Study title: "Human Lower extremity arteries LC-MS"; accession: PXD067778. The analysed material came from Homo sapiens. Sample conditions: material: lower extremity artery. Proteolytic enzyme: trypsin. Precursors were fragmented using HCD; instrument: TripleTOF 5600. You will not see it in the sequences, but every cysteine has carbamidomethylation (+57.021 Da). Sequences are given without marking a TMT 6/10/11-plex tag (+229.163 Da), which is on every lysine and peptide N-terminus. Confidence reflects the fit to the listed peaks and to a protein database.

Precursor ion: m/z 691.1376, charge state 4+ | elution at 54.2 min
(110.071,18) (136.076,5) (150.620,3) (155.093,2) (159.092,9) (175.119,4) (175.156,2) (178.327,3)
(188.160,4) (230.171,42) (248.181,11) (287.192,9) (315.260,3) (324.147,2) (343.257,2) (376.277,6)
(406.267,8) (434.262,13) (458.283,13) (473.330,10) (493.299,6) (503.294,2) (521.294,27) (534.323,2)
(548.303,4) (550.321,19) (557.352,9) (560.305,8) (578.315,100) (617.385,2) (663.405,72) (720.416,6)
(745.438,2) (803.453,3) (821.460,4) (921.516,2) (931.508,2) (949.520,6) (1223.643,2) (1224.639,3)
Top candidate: LDVYTQWHQQSQSTKPK
Estimated confidence: 99%
Not ruled out: none
Monoisotopic mass: 2760.5167 Da
Error: +1.6 ppm
Share of listed intensity explained: 32%
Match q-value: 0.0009
Taxon: Homo sapiens
Residues the ladder does not order: W7-H8, S11-K15
Peak labels: {"intact tag": 230.171, "imm H": 110.071, "b2": 458.283, "y2": 473.330, "imm W": 159.092, "b3": 557.352, "b6": 949.520, "y1": 376.277, "b4": 720.416, "imm Y": 136.076, "b5": 821.460, "b5-H2O": 803.453, "a1": 315.260, "b6-H2O": 931.508, "b1": 343.257, "y9^2": 745.438, "y7^2": 617.385}